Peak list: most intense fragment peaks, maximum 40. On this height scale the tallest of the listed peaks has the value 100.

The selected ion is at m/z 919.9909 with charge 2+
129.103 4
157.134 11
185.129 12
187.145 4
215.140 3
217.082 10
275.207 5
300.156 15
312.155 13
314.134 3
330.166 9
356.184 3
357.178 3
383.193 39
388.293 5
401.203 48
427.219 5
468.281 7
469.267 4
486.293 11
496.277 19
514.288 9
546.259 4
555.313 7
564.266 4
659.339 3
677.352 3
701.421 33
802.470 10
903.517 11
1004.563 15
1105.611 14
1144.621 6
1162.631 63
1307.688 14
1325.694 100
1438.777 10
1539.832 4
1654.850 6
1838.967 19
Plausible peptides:
1. ALDTIYGTTTTPSELKK (prob. 0.99)
Modified residues: none; Theoretical neutral mass: 1837.9673 Da
Peak annotations: 129.10 = y1-H2O; 157.13 = a2; 185.13 = b2; 187.15 = internal TI-CO; 215.14 = internal TI; 217.08 = internal DT; 275.21 = y2; 300.16 = b3; 312.16 = internal LDT-H2O; 314.13 = internal PSE; 330.17 = internal LDT; 383.19 = b4-H2O; 388.29 = y3; 401.20 = b4; 427.22 = internal PSEL; 486.29 = a5; 496.28 = b5-H2O; 514.29 = b5; 555.31 = internal PSELK; 659.34 = b6-H2O; 677.35 = b6; 701.42 = y6; 802.47 = y7; 903.52 = y8; 1004.56 = y9; 1105.61 = y10; 1144.62 = y11-H2O; 1162.63 = y11; 1307.69 = y12-H2O; 1325.69 = y12; 1438.78 = y13; 1539.83 = y14; 1654.85 = y15; 1838.97 = parent

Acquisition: Organism: Verticillium dahliae JR2. Recorded for this sample: strain: JR2; material: mycelium; medium: simulated xylem medium; time: 2 days; extract: GFP pull-down eluate. Digest: trypsin. The measurements were made on Q Exactive HF. Where isotope peaks gave a fragment's charge, it was converted to its singly charged m/z.